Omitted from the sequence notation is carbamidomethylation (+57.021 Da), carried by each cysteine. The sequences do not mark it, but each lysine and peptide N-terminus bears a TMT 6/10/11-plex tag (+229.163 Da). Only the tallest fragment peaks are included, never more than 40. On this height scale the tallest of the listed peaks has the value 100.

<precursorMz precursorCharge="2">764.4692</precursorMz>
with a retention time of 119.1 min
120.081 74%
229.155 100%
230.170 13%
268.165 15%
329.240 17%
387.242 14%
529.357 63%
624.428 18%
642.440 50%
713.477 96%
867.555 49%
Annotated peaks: y2 +PL 229.155 | b1 +V 329.240 | b3 +VT 529.357 | b4 +I 642.440 | b5 +A 713.477 | b7 +PG 867.555 | b4-18 624.428 | PGL internal 268.165 | imm(F) 120.081 | cleaved tag 230.170
First choice: VVTIAPGLFATPL
Estimated confidence: 0.99
Mods: only the fixed ones | Formula: C71[13C]4H123N14[15N]O18 | Calculated monoisotopic mass: 1526.9275 Da | Mass error: -2.4 ppm | Explained intensity: 97% | Bond coverage: 6 of 12 | Source protein: 3-hydroxyacyl-CoA dehydrogenase type-2 (hsd17b10, Q5XJS8) | Residues: 192-204 | Observed mass: 1526.924 Da | Cleavage: one end was not made by the enzyme

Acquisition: Organism: Danio rerio. Sample conditions: material: testis; time: 21 days exposure. Digestion of the proteins employed trypsin. The mass spectrometer used for acquisition was Q Exactive.